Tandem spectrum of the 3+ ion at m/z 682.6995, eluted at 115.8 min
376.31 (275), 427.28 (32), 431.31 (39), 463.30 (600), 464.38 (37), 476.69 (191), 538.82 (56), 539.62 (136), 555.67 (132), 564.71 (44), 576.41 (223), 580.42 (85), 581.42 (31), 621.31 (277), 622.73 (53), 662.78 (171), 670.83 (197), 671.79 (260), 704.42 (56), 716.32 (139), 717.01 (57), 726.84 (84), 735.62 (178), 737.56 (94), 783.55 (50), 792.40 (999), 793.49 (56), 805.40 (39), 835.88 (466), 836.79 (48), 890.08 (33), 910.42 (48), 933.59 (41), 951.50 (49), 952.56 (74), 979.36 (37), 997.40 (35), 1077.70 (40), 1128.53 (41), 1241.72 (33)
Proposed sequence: [TMT6plex]-YSEETASMLTQLSK[TMT6plex] (confidence 0.99)
Modified residues: a TMT 6/10/11-plex tag on the N-terminus and a TMT 6/10/11-plex tag on K14
Molecular formula: C83[13C]8H150N18[15N]2O30S
Precursor mass error: +0.5 ppm
Explained intensity: 74%
Protein match: Uncharacterized protein (PAPYR_2958, A0ABQ8UVE5)
Protein positions: 183-196
Organism: Paratrimastix pyriformis
Neutral mass: 2045.077 Da
Residues the ladder does not order: Y1-A6
Fragment ions: y1+ +K[TMT6plex] at 376.31, y2+ +S at 463.30, y3+ +L at 576.41, y4+ +Q at 704.42, y5+ +T at 805.40, b6+ at 910.42, b7+ +S at 997.40, b8+ +M at 1128.53, b8++ at 564.71, b9+ +L at 1241.72, b9++ at 621.31, b10++ +T at 671.79, b11++ +Q at 735.62, b12++ +L at 792.40, b13++ +S at 835.88, b7-H2O+ at 979.36, b8-H2O++ at 555.67, b10-H2O++ at 662.78, b11-H2O++ at 726.84, b12-H2O++ at 783.55, y2+ 13C at 464.38

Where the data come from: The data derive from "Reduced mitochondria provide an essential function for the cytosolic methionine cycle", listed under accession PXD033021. The material is from Paratrimastix pyriformis. Sample details: material: cells; tmt channels: differential centrifugation subcellular fractions (LOPIT). The peptides result from digestion with trypsin. Instrument: Orbitrap Fusion, CID. Fragment masses are of low resolution, good to about 0.5 m/z.